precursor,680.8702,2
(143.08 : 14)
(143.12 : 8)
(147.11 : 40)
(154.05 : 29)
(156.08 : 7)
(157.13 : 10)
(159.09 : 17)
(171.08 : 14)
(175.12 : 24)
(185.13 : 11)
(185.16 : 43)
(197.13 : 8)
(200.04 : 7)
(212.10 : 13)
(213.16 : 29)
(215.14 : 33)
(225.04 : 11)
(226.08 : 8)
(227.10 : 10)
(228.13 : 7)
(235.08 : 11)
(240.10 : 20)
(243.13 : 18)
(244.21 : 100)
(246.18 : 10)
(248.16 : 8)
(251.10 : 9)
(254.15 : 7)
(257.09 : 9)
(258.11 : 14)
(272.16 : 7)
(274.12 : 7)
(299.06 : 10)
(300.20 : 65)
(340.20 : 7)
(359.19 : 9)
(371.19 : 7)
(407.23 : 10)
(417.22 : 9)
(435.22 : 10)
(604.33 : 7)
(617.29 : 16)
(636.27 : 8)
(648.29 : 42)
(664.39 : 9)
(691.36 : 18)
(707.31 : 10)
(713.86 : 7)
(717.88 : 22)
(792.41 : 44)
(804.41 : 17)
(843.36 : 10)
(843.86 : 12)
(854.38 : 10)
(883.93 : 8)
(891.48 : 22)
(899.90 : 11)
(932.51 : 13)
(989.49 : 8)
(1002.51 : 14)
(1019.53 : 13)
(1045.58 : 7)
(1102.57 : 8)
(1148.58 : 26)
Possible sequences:
  VLEQVTSNIETK (99%)
Calculated monoisotopic mass: 1359.7246 Da
Error: +0.9 ppm
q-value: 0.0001
Order not shown by the fragments: V1-L2, N8-E10
Ion assignments: {"147.11": "y1", "185.16": "a2", "213.16": "b2", "248.16": "y2", "359.19": "y3-H2O", "371.19": "internal-LEQ", "604.33": "y5", "691.36": "y6", "792.41": "y7", "891.48": "y8", "1002.51": "y9-NH3", "1019.53": "y9", "1148.58": "y10"}

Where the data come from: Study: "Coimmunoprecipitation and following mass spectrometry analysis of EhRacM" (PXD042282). Sample: Entamoeba histolytica HM-1:IMSS. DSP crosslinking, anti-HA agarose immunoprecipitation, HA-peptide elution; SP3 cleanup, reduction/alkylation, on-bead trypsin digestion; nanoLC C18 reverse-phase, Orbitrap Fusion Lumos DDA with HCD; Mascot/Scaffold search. Conditions of this sample: strain: HM-1:IMSS; material: trophozoites; genotype: HA-EhRacM overexpression; treatment: DSP crosslinking; medium: BIS medium; extract: anti-HA co-immunoprecipitation eluate. Digestion of the proteins employed trypsin. Instrument used: Orbitrap Fusion Lumos.